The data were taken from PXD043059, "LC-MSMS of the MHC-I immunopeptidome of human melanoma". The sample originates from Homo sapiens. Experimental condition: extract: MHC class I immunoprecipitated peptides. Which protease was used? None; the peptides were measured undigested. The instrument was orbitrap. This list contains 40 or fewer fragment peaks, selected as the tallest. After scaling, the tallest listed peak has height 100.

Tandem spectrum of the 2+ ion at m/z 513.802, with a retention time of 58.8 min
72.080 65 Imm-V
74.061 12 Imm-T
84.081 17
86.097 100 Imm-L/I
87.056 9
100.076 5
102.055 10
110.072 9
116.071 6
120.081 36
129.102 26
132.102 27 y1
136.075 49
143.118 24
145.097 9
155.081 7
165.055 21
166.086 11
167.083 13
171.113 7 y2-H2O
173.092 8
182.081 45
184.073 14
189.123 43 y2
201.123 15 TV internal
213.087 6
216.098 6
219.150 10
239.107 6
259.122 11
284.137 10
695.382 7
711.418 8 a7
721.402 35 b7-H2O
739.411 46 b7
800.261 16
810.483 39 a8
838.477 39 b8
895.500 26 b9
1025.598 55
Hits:
#1 VPRPTSTVGL 90%
Mods: none; Explained intensity: 51%; Backbone bonds with an ion: 3 of 9; From protein: Tripartite motif-containing protein 51 (TRIM51, Q9BSJ1); Location: 402-411; Measured neutral mass: 1025.589 Da